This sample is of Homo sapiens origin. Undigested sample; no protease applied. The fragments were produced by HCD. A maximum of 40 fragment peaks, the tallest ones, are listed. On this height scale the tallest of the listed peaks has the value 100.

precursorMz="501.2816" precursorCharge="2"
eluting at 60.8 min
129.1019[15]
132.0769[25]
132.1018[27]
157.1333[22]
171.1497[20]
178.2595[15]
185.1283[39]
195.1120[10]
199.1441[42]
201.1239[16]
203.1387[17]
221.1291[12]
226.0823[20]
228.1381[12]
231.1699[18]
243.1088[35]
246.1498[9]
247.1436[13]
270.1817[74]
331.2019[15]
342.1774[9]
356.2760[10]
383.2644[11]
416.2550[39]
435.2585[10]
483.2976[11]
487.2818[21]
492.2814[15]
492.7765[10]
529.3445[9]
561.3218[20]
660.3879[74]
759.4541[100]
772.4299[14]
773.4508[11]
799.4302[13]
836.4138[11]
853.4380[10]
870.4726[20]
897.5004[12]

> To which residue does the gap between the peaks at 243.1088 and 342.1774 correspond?
The spacing comes out at 99.0686. That corresponds to valine (V), residue mass 99.0684.

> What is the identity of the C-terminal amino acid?
L/I = leucine or isoleucine.

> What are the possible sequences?
NQVVRMAAL (very strong)

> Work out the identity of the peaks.
132.1018: y1 +L; 203.1387: y2 +A; 561.3218: y5 +RMA; 660.3879: y6 +V; 759.4541: y7 +V; 243.1088: b2 +NQ; 342.1774: b3 +V; 799.4302: b7; 870.4726: b8 +A; 185.1283: y2-H2O; 226.0823: b2-NH3; 853.4380: b8-NH3; 492.2814: parent-H2O++; 492.7765: parent-NH3++; 171.1497: internal-VV-CO; 199.1441: internal-VV

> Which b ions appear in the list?
b2, b3, b7 and b8.

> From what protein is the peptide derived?
Acetyl-CoA carboxylase 1 (ACACA, Q13085), residues 1142 to 1150.

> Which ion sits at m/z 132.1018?
The annotation at m/z 132.1018 is y1, which stands for the last residue (L), charge 1+.